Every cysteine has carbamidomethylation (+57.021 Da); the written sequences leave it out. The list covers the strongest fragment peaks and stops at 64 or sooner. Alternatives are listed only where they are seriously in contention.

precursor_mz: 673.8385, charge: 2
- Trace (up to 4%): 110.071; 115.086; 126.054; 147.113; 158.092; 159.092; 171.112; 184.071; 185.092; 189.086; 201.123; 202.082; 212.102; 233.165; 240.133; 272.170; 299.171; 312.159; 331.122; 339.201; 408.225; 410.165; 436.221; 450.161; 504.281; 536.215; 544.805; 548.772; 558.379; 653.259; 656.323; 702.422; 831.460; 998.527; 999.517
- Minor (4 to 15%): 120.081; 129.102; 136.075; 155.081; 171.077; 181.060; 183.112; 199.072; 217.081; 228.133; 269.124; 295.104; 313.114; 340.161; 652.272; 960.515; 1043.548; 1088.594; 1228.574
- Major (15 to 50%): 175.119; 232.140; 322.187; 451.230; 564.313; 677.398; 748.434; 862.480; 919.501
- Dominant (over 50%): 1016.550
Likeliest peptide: ESNPGNALLEFR (0.99)
Modified residues: none
Chemical formula: C58H91N17O20
Calculated mass: 1345.6626 Da
Error: -0.1 ppm
Intensity explained: 70%
Bonds covered: 10 of 11
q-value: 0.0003
From protein: Phosphoribulokinase/uridine kinase domain-containing protein (LOC100840924, I1HQF4)
Protein positions: 224-235
Taxon: Brachypodium distachyon
Precursor neutral mass: 1345.662 Da
Stretches of unproven order: E1-S2
Explained peaks:
175.119  y1
322.187  y2
451.230  y3
564.313  y4
677.398  y5
748.434  y6
862.480  y7
919.501  y8
1016.550  y9
217.081  b2
331.122  b3
158.092  y1-NH3
999.517  y9-NH3
199.072  b2-H2O
313.114  b3-H2O
410.165  b4-H2O
652.272  b7-H2O
189.086  a2
155.081  int. PG
184.071  int. SN-H2O
202.082  int. SN
212.102  int. NP
269.124  int. NPG
299.171  int. NAL
340.161  int. PGNA
120.081  Imm-F

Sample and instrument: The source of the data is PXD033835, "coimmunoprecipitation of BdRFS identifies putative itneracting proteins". The material is from Brachypodium distachyon. The sample: material: leaf; health: healthy; extract: co-immunoprecipitation eluate, in-gel trypsin digest. Enzymatic digestion was performed using trypsin. Run on Q Exactive HF. Fragments with a clear isotope pattern were recalculated as singly charged ions.